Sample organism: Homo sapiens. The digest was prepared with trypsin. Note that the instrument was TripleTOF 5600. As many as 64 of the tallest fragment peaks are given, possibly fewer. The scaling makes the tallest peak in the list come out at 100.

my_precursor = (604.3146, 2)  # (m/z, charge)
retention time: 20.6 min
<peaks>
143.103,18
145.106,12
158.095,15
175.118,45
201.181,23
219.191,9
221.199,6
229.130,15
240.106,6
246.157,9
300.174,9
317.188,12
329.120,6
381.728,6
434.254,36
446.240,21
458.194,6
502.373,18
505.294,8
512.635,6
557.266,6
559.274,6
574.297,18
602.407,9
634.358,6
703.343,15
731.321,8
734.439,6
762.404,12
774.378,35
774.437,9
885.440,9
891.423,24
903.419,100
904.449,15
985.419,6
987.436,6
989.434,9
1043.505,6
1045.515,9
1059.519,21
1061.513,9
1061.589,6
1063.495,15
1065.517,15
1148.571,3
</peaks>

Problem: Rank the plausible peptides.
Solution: (itraq8)-EAEQEAAR (firm, 99%)

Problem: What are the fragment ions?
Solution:
175.12  y(1)
246.16  y(2)
317.19  y(3)
446.24  y(4)
574.30  y(5)
703.34  y(6)
774.38  y(7)
434.25  b(1)
505.29  b(2)
762.40  b(4)
891.42  b(5)
158.10  y(1)-NH3
229.13  y(2)-NH3
557.27  y(5)-NH3
458.19  AEQE internal

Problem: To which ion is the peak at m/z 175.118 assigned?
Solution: The identity of the m/z 175.118 peak is y(1): the last residue (R), charge 1+.

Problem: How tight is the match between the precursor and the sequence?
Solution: The computed m/z is 604.3146; the error is therefore -0.1 ppm.

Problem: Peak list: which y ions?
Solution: y1, y2, y3, y4, y5, y6 and y7.